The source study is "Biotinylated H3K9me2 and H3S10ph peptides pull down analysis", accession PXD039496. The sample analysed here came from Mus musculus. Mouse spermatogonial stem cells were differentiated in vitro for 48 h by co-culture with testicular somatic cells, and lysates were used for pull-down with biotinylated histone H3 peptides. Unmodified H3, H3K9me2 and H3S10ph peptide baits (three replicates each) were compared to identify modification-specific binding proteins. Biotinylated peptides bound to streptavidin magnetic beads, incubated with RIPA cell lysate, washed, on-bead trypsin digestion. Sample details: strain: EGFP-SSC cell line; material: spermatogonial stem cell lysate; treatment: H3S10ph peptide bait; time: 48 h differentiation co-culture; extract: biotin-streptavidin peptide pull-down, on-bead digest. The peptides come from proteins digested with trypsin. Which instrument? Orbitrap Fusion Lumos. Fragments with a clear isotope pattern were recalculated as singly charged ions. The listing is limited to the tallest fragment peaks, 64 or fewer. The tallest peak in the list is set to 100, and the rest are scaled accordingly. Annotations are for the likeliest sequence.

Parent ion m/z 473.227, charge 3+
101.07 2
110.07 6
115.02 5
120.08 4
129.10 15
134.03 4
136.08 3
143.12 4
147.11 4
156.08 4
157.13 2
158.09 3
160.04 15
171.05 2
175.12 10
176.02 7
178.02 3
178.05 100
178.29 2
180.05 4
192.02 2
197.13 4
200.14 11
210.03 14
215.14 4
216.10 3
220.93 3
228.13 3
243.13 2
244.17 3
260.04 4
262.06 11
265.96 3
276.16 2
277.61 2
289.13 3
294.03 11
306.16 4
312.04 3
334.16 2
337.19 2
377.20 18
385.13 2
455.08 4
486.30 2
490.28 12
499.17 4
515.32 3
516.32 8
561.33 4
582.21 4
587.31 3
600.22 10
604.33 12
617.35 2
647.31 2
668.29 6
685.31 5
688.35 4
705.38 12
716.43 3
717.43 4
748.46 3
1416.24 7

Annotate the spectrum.
175.12 = y1; 306.16 = y2; 377.20 = y3; 490.28 = y4; 604.33 = y5; 705.38 = y6; 385.13 = b3; 499.17 = b4; 600.22 = b5; 158.09 = y1-NH3; 289.13 = y2-NH3; 587.31 = y5-NH3; 688.35 = y6-NH3; 582.21 = b5-H2O; 110.07 = H immonium

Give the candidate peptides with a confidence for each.
#1 SC[Carbamidomethyl]HNTLTNIAMR - 0.99